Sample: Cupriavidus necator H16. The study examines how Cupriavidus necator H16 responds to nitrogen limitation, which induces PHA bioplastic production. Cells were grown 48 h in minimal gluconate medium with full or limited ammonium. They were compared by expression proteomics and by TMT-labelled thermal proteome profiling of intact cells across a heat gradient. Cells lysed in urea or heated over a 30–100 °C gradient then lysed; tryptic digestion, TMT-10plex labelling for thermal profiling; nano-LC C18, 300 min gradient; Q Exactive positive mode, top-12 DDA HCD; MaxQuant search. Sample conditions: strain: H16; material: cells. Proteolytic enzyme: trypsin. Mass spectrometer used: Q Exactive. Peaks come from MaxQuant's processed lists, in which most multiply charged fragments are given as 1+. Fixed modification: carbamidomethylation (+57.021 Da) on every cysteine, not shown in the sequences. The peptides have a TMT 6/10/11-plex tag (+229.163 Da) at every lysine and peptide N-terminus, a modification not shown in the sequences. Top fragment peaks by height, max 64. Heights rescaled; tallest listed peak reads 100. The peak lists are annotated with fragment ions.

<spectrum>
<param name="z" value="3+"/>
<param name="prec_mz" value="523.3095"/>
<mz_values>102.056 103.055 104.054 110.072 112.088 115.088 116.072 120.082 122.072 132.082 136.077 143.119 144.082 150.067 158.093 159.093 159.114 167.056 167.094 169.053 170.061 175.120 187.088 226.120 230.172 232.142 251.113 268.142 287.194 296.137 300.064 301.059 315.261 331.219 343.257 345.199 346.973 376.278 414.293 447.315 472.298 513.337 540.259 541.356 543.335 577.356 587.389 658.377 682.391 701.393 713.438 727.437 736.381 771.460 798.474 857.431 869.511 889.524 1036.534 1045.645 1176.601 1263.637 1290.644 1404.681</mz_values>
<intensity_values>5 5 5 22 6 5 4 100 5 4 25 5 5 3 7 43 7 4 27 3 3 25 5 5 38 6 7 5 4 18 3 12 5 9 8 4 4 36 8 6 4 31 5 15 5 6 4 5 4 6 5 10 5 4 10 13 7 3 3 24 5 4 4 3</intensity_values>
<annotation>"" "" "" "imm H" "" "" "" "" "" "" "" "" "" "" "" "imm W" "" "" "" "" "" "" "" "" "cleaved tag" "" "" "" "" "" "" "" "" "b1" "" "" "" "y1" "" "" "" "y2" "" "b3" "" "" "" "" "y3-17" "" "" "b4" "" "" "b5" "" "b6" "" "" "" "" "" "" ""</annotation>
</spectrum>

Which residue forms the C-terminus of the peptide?
Lysine, symbol K.

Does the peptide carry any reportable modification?
None.

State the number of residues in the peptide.
Its length is 9 residues.

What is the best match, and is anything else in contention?
TPLWAAWHK
Match confidence: 0.99
Also possible: none found